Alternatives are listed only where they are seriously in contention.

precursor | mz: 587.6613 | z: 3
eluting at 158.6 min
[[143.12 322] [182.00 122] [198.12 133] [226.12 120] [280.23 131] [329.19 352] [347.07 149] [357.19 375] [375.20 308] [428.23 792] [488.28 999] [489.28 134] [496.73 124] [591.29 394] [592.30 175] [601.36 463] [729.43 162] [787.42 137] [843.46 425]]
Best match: (cam)-LWAYLTINQLLAER
Certainty: moderate, 75%
Next best: other (very low, 25%)
Neutral mass: 1759.962 Da
Fragment matches: y3 375.20 | y4 488.28 | y5 601.36 | y6 729.43 | y7 843.46 | b2 357.19 | b3 428.23 | b4 591.29 | b6-18 787.42 | a1 143.12 | a2 329.19

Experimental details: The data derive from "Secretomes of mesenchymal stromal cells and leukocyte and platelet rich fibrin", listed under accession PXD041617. organism=Homo sapiens. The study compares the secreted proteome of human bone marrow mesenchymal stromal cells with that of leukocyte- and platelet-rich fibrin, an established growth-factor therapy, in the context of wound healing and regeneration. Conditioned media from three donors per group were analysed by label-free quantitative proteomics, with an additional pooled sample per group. Recorded for this sample: material: L-PRF conditioned medium; extract: conditioned medium, 3 kDa ultrafiltration. The protease here was trypsin. Recorded with HCD fragmentation (instrument: LTQ Orbitrap Elite).